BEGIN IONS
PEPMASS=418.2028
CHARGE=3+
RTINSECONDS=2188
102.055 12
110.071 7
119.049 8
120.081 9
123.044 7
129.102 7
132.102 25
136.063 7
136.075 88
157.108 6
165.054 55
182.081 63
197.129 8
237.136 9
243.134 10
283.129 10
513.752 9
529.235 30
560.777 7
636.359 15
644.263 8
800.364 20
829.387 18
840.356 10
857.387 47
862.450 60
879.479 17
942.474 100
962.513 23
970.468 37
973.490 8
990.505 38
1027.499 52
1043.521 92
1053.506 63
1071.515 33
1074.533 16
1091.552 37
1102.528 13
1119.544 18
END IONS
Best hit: RQEDDRGITY
P(correct): 99%
Elemental formula: C51H81N17O20; Monoisotopic mass: 1251.5844 Da; Mass error: +1.7 ppm; Source protein: Sialidase-3 (NEU3, Q9UQ49); Observed mass: 1251.587 Da
What each peak is: {"102.055": "immonium E", "136.075": "immonium Y", "182.081": "y1", "283.129": "y2", "529.235": "b4", "644.263": "b5", "800.364": "b6", "829.387": "a7", "840.356": "b7-NH3", "857.387": "b7", "942.474": "a8", "970.468": "b8", "1043.521": "a9", "1053.506": "b9-H2O", "1071.515": "b9"}

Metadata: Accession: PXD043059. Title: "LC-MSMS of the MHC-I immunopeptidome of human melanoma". Origin (species): Homo sapiens. No protease step here; the peptides were measured undigested. Which instrument? orbitrap.